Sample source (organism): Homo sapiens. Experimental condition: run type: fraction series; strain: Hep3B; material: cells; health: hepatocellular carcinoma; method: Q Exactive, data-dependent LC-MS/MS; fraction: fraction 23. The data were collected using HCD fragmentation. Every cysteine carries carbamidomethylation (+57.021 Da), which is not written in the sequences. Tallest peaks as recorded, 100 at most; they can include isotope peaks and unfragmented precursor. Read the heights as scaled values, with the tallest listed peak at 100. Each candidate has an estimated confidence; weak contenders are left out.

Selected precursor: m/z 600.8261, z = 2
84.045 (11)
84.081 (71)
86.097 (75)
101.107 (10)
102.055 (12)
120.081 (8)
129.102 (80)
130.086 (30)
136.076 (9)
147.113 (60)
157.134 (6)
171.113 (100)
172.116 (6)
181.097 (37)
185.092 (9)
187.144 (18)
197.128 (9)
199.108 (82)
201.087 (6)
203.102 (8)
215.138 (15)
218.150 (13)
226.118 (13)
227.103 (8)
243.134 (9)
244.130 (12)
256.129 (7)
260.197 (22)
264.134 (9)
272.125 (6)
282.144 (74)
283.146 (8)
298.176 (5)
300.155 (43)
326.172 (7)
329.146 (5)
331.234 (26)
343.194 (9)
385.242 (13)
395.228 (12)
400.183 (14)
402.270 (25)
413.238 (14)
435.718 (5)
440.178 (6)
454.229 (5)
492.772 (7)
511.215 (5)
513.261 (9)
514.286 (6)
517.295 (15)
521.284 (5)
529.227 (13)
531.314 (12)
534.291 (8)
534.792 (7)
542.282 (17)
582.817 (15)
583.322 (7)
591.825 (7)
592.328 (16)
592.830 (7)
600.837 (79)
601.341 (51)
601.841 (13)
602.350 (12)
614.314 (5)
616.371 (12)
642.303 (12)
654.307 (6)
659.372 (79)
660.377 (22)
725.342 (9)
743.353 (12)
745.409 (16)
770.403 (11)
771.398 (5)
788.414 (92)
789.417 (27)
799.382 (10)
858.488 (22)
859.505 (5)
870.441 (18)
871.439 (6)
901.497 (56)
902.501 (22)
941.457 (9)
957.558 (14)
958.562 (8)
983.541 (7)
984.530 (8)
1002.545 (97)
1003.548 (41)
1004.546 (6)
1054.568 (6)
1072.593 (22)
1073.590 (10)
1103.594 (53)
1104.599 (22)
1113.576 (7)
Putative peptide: PTTLEGAEAAIK
How sure: 0.99
Not ruled out: none close
Precursor mass error: -1.8 ppm
Explained intensity: 71%
Source protein: Spectrin beta chain, non-erythrocytic 1 (SPTBN1, Q01082)
Protein's organism: Homo sapiens
Precursor neutral mass: 1199.638 Da
Order not fixed by the main ion series: G6-A7
Labelled peaks: y1 = 147.11, y2 = 260.20, y3 = 331.23, y4 = 402.27, y5 = 531.31, y7 = 659.37, y8 = 788.41, y9 = 901.50, y10 = 1002.55, y11 = 1103.59, b2 = 199.11, b3 = 300.16, b4 = 413.24, b5 = 542.28, b8 = 799.38, b10 = 941.46, y1-18 = 129.10, y1-17 = 130.09, y4-17 = 385.24, y5-17 = 514.29, y8-18 = 770.40, y10-18 = 984.53, y10-18(2+) = 492.77, b2-18 = 181.10, b3-18 = 282.14, b4-18 = 395.23, a2 = 171.11, precursor-18(2+) = 591.83, int. TT-18 = 185.09, int. TL-28 = 187.14, int. TL-18 = 197.13, int. AE = 201.09, int. TT = 203.10, int. TL = 215.14, int. LE = 243.13, int. AEA = 272.13, int. GAEA = 329.15, imm. E-18 = 84.05, imm. K-17 = 84.08, imm. L/I = 86.10, imm. K = 101.11, imm. E = 102.06, a2+i = 172.12, b3-18+i = 283.15, y7+i = 660.38, y8+i = 789.42, y9+i = 902.50, y10+i = 1003.55, y10+2i = 1004.55, y11+i = 1104.60